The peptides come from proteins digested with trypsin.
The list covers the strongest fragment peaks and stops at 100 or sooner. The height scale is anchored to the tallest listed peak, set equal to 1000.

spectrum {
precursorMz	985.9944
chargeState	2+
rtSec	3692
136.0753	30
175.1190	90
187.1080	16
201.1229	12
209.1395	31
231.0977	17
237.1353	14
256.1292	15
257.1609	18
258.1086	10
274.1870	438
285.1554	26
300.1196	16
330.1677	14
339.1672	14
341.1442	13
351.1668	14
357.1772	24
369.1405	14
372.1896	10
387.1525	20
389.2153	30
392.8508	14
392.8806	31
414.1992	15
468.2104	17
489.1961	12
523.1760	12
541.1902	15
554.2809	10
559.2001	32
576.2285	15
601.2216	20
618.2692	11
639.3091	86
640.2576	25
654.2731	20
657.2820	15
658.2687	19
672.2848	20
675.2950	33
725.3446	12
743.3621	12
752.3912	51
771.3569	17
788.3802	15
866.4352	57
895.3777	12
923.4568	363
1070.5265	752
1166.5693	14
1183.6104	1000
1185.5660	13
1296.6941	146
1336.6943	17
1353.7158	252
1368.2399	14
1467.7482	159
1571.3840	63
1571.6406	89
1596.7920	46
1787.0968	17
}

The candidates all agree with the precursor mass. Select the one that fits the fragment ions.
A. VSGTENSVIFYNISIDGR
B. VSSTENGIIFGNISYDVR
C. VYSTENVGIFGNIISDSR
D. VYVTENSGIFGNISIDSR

Answer: B
Matched b and y ions stand at 4 for A, 17 for B, 1 for C and 1 for D.

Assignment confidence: 0.99
Peak assignments: Imm-Y 136.0753; y1 175.1190; b2 187.1080; int IS 201.1229; int TE 231.0977; b3-H2O 256.1292; y2-NH3 257.1609; y2 274.1870; int NGI 285.1554; b4-H2O 357.1772; y3-NH3 372.1896; y3 389.2153; int ENGI 414.1992; b6 618.2692; y5 639.3091; b7-H2O 657.2820; b7-NH3 658.2687; b7 675.2950; y6 752.3912; b8-NH3 771.3569; b8 788.3802; y7 866.4352; y8 923.4568; y9 1070.5265; y10 1183.6104; y11 1296.6941; y12-NH3 1336.6943; y12 1353.7158; y13 1467.7482; y14 1596.7920